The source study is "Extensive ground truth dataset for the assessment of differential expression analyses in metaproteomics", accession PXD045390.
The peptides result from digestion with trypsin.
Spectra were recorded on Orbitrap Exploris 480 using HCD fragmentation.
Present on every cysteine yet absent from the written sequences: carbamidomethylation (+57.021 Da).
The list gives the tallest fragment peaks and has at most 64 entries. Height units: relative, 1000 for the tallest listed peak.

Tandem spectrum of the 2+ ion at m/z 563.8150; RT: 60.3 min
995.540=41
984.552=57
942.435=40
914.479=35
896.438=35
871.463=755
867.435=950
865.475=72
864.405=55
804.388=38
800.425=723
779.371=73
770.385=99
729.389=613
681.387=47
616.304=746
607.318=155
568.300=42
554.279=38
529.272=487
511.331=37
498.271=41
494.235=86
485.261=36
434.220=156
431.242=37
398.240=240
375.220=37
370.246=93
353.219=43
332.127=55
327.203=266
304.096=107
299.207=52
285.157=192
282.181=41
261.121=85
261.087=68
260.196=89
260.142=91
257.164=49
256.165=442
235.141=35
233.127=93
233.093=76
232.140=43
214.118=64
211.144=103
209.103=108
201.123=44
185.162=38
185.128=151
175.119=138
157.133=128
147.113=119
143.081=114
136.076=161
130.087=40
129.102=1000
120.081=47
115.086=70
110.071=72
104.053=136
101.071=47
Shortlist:
- AAIAALSPAERG, probability 99%
Elemental formula: C48H83N15O16; Cleavages seen: 7 of 11; Residues the ladder does not order: P8-E10, R11-G12
Peak assignments:
115.086	a2
143.081	b2
157.133	int. AI-CO
185.128	int. AI
201.123	int. LS
232.140	y2
256.165	b3
299.207	a4
327.203	b4
370.246	a5
398.240	b5
529.272	y5
616.304	y6
729.389	y7
800.425	y8
871.463	y9
984.552	y10